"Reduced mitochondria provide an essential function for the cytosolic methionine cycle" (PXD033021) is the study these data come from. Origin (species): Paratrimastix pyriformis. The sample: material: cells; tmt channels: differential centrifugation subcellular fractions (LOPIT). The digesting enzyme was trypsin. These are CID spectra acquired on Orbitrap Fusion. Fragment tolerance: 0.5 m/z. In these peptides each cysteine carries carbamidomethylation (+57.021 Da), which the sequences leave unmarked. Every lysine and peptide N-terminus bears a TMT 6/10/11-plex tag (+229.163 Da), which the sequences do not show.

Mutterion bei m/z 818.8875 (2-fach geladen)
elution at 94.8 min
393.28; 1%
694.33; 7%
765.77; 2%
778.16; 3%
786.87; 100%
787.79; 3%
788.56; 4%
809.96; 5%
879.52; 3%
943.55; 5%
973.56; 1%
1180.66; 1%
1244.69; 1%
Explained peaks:
943.55  y7
393.28  b1
694.33  b4
809.96  precursor-H2O²⁺
ID: YSVDCFM(ox)NSLR - 60%; none of these - 40%
Precursor neutral mass: 1635.760 Da